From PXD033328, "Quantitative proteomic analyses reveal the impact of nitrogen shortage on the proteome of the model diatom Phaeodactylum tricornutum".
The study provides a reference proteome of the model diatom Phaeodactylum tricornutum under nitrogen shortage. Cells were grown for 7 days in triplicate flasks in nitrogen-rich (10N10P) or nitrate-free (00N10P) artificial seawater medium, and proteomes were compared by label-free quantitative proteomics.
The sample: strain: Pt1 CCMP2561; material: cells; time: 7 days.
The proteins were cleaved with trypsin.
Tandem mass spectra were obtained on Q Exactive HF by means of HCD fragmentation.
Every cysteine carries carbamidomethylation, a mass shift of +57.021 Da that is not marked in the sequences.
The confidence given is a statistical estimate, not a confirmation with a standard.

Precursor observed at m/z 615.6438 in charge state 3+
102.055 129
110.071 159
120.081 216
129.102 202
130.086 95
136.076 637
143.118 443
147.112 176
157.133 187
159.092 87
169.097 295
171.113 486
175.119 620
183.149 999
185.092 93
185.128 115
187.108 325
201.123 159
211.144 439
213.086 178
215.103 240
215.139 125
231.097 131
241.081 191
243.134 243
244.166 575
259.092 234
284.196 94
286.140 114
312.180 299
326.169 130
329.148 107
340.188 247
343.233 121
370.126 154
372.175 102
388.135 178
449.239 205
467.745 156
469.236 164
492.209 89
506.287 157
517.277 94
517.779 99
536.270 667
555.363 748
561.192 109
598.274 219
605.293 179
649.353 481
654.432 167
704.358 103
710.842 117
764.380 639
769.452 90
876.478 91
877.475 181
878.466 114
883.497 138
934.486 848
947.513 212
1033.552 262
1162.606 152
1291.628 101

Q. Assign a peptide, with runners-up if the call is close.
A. VDPLEEEVGLDISHHR (very high)

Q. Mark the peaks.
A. 102.055 immonium E, 110.071 immonium H, 175.119 y1, 187.108 a2, 215.103 b2, 286.140 int EVG, 312.180 y2, 326.169 int DPL, 340.188 int PLE, 370.126 int EEE-H2O, 372.175 int LEE, 388.135 int EEE, 449.239 y3, 467.745 y8(2+), 517.277 y9(2+), 517.779 y9(2+)+i, 536.270 y4, 598.274 int PLEEE, 649.353 y5, 710.842 y12(2+), 764.380 y6, 877.475 y7, 934.486 y8, 1033.552 y9, 1162.606 y10, 1291.628 y11

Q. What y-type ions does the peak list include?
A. y1, y2, y3, y4, y5, y6, y7, y8, y9, y10, y11 and y12.

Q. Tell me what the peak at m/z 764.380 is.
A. The peak at m/z 764.380 is y6: the last 6 residues (DISHHR), charge 1+.

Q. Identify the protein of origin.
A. Ammonium transporter (PTTT1_LOCUS10125, A0A8J9X082), residues 403 to 418.

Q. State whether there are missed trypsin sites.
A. None present.